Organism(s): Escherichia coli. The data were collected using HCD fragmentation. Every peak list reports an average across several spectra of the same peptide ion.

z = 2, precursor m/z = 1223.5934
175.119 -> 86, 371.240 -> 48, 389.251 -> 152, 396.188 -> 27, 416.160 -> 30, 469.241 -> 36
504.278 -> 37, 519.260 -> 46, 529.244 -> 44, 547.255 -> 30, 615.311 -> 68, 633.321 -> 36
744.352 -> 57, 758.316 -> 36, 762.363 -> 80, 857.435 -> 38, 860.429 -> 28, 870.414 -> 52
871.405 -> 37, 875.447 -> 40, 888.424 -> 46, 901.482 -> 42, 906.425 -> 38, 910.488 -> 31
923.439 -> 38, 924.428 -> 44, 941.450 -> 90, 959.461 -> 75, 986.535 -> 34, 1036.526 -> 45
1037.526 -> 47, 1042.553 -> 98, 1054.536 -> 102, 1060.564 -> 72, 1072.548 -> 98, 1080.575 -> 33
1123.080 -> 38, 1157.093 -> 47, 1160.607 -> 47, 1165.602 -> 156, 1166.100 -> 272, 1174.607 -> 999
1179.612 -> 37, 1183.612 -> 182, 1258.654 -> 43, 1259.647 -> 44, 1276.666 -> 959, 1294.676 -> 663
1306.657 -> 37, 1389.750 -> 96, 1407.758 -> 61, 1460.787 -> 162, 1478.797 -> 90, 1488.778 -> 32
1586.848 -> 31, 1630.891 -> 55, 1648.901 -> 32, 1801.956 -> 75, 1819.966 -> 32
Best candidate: MGS[+79.9663]TGIGNGIAIPHGKLEEDTLR (45%); alternatively MGST[+79.9663]GIGNGIAIPHGKLEEDTLR (45%); alternatively MGSTGIGNGIAIPHGKLEEDT[+79.9663]LR (5%)
Species: Escherichia coli
Fragment assignments, taking the likeliest candidate:
175.119 → y1
371.240 → y3-H2O
389.251 → y3
416.160 → b5-H3PO4
504.278 → y4
529.244 → b6-H3PO4
615.311 → y5-H2O
633.321 → y5
744.352 → y6-H2O
762.363 → y6
857.435 → y7-H2O
870.414 → b10-H3PO4
871.405 → b10-H3PO4 13C
875.447 → y7
901.482 → y17-H2O++
910.488 → y17++
941.450 → b11-H3PO4
1042.553 → y9-H2O
1054.536 → b12-H3PO4
1060.564 → y9
1080.575 → y21-H3PO4++
1174.607 → prec-H3PO4++
1179.612 → y10-H2O
1276.666 → y11-H2O
1294.676 → y11
1389.750 → y12-H2O
1407.758 → y12
1460.787 → y13-H2O
1478.797 → y13
1586.848 → b17-H3PO4
1630.891 → y15-H2O
1648.901 → y15
1801.956 → y17-H2O
1819.966 → y17